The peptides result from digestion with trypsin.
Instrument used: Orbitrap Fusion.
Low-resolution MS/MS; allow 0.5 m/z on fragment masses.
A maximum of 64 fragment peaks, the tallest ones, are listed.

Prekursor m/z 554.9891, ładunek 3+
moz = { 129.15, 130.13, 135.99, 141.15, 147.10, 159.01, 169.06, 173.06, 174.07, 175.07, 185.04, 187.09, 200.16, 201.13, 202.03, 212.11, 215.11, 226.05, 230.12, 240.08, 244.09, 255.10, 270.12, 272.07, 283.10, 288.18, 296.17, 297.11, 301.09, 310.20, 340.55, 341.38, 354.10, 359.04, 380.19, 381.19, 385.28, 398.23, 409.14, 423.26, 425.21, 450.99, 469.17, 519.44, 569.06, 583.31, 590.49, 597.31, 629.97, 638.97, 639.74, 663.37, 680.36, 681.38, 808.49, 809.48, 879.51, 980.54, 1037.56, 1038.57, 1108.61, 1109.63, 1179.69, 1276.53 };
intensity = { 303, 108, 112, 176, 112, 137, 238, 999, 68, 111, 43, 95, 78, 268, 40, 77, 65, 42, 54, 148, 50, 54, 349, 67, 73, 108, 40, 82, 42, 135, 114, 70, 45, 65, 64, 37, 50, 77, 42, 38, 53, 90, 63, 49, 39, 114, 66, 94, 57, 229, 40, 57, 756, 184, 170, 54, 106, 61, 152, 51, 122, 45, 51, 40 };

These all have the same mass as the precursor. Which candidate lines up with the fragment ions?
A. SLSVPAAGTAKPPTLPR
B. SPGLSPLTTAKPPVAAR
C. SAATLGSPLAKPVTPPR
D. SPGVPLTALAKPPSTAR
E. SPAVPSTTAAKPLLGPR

The answer is A. Compare the matched b and y ions: 20 for A, 4 for B, 8 for C, 4 for D and 4 for E.

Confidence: very high
Ion assignments: 173.06 a2, 175.07 y1, 201.13 b2, 255.10 y2-NH3, 270.12 b3-H2O, 272.07 y2, 288.18 b3, 340.55 y6²⁺ or y10-H2O³⁺, 385.28 y3, 469.17 y4-NH3, 519.44 y10²⁺, 583.31 y5, 590.49 y12²⁺, 629.97 y13-H2O²⁺, 638.97 y13²⁺, 663.37 y6-NH3, 680.36 y6, 681.38 y6 iso1, 808.49 y7, 809.48 y7 iso1, 879.51 y8, 980.54 y9, 1037.56 y10, 1038.57 y10 iso1, 1108.61 y11, 1109.63 y11 iso1, 1179.69 y12